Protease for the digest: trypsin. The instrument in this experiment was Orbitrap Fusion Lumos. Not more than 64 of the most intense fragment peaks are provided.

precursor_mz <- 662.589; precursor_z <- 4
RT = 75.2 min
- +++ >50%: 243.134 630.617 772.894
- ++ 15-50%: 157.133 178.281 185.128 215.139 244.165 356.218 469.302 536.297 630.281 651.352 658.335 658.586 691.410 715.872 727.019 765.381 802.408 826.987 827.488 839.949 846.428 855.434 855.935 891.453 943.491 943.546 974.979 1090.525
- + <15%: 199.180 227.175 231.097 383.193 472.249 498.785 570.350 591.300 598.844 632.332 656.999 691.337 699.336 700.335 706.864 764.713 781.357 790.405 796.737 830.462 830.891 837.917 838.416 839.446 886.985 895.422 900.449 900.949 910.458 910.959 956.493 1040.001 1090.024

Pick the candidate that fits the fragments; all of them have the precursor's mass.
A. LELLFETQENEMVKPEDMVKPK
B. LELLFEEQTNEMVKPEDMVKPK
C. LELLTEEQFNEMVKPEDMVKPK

(C)

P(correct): 99%
Ion assignments:
* 244.165 = y2 +PK
* 943.491 = y8
* 472.249 = y8^2
* 536.297 = y9^2 +K
* 651.352 = y11^2 +MV
* 715.872 = y12^2 +E
* 772.894 = y13^2 +N
* 910.458 = y15^2 +QF
* 974.979 = y16^2 +E
* 1090.024 = y18^2 +TE
* 727.019 = y18^3
* 764.713 = y19^3 +L
* 802.408 = y20^3 +L
* 243.134 = b2 +LE
* 356.218 = b3 +L
* 469.302 = b4 +L
* 570.350 = b5 +T
* 956.493 = b8 +EEQ
* 706.864 = y12-H2O^2
* 837.917 = y14-NH3^2
* 215.139 = a2
* 658.335 = parent-NH3^4
* 199.180 = int(LL-CO)
* 227.175 = int(LL)
* 231.097 = int(TE)
* 700.335 = int(PEDMVK)
* 658.586 = parent-NH3^4 13C
* 838.416 = y14-NH3^2 13C
* 910.959 = y15^2 13C
* 1090.525 = y18^2 13C